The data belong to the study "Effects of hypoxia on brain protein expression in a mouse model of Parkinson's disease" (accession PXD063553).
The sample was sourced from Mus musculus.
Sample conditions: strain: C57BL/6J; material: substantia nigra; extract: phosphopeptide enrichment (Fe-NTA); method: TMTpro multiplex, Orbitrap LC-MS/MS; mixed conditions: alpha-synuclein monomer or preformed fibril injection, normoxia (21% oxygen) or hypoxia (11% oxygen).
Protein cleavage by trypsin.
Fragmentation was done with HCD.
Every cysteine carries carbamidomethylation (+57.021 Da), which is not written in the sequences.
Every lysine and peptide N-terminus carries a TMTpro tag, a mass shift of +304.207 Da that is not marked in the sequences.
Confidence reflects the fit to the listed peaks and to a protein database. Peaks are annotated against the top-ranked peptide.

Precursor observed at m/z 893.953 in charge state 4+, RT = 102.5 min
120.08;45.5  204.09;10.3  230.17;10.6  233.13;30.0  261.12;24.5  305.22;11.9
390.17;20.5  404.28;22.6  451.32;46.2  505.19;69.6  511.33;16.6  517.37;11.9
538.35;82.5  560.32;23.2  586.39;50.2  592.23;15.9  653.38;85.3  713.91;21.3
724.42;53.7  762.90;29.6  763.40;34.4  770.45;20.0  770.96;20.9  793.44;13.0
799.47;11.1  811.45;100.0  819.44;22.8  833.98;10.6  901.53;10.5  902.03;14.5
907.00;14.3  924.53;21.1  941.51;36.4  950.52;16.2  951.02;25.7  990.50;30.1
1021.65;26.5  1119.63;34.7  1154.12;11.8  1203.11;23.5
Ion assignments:
451.32 y1 +K
538.35 y2 +S
653.38 y3 +D
724.42 y4 +A
811.45 y5 +S
924.53 y6 +L
404.28 b1 +V
517.37 b2 +L
762.90 b10^2
819.44 b11^2 +L
793.44 y5-H2O
586.39 b3-H3PO4
763.40 b4-H2O
1119.63 b7-H3PO4
560.32 b7-H3PO4^2
713.91 b10-H3PO4^2
770.45 b11-H3PO4^2
907.00 b14-H3PO4^2
950.52 b15-H3PO4^2
990.50 b15-H2O^2
233.13 int(PY-CO)
261.12 int(PY)
390.17 int(PYE)
505.19 int(PYED)
120.08 imm(F)
305.22 whole tag
770.96 b11-H3PO4^2 isotope
951.02 b15-H3PO4^2 isotope
Proposed peptide: VLS(+79.97)PLRS(+79.97)PPLLGSESPYEDFLSADSK
ID confidence: firm
Not ruled out: none close
Molecular formula: C142[13C]14H250N32[15N]4O54P2
Monoisotopic mass: 3571.7749 Da
Intensity explained: 83%
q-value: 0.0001
From protein: Microtubule-associated protein 1B (Map1b, P14873)
Residues: 1389-1414
Measured neutral mass: 3571.783 Da